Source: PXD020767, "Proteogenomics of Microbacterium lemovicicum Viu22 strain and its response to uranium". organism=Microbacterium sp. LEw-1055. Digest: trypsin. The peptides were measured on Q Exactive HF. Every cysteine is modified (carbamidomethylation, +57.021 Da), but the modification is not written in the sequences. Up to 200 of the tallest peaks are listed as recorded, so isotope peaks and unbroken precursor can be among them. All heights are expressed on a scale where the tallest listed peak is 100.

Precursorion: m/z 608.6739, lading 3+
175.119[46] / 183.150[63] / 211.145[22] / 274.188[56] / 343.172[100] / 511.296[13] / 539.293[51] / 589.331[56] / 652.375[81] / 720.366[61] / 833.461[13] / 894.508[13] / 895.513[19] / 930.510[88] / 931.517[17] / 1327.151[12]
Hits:
#1 RADPVILEPLMSVEVR [0.99]
Mods: none; Elemental formula: C80H138N22O24S; Calculated monoisotopic mass: 1822.9975 Da; Explained intensity: 96%; Observed mass: 1823.000 Da; Residues whose order the peaks leave open: R1-D3, P4-V5, L7-E8, S12-E14
Ion assignments: 175.12 (y1), 183.15 (PL-CO internal), 211.15 (PL internal), 274.19 (y2), 343.17 (b3), 511.30 (a5), 539.29 (b5), 589.33 (y5), 652.38 (b6), 720.37 (y6), 833.46 (y7), 894.51 (b8), 930.51 (y8), 931.52 (y8 M+1)